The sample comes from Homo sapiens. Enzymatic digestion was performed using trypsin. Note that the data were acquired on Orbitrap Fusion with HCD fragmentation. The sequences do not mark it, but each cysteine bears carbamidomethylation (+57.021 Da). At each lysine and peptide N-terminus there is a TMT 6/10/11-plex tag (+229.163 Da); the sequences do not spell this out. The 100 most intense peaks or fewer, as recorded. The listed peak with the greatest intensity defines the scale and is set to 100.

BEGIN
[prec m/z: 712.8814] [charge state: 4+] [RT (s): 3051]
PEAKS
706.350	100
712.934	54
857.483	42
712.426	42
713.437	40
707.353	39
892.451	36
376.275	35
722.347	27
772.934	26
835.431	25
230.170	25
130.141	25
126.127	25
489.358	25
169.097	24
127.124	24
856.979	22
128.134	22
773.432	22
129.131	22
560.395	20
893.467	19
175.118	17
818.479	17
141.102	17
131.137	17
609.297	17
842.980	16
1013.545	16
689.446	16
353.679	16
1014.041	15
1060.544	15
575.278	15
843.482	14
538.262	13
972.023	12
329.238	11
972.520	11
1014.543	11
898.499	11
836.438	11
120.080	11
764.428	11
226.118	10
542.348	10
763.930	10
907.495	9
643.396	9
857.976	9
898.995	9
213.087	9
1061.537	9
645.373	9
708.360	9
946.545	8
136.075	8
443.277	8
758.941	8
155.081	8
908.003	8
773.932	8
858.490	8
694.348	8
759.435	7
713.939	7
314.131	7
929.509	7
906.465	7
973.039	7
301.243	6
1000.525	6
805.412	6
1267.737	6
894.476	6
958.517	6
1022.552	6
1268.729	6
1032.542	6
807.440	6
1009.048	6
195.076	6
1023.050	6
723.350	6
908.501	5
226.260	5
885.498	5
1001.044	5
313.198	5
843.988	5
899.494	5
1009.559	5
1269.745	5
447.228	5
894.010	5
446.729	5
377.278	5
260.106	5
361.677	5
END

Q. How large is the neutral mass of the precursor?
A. 2847.496 Da, found by subtracting 1.00728 from the m/z and multiplying the difference by 4.

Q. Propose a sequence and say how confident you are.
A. VNVTVDYIRPASPATETVPAFSER (prob. 99%)

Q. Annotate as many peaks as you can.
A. y6+ = 706.350; b6+ = 857.483; y6+ M+1 = 707.353; b12++ = 772.934; whole tag = 230.170; tag reporter = 130.141; tag reporter = 126.127; internal PA = 169.097; tag reporter = 127.124; b14++ = 856.979; tag reporter = 128.134; b12++ M+1 = 773.432; tag reporter = 129.131; y1+ = 175.118; internal PA-CO = 141.102; tag reporter = 131.137; y5+ = 609.297; b17-H2O++ = 1013.545; y6++ = 353.679; b17-H2O++ M+1 = 1014.041; y4+ = 538.262; b16++ = 972.023; b1+ = 329.238; b16++ M+1 = 972.520; b17-H2O++ M+2 = 1014.543; b15-H2O++ = 898.499; immonium F = 120.080; b12-NH3++ = 764.428; b3+ = 542.348; b12-H2O++ = 763.930; b15++ = 907.495; b4+ = 643.396; b15-H2O++ M+1 = 898.995; b9++ = 645.373; y6+ M+2 = 708.360; immonium Y = 136.075; b2+ = 443.277; b15++ M+1 = 908.003; b12++ M+2 = 773.932; b6+ M+1 = 858.490; y8+ = 906.465; a1+ = 301.243; y7+ = 805.412; b17++ = 1022.552; b17++ M+1 = 1023.050; b15++ M+2 = 908.501; b15-H2O++ M+2 = 899.494

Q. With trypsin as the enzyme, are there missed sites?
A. No site was missed.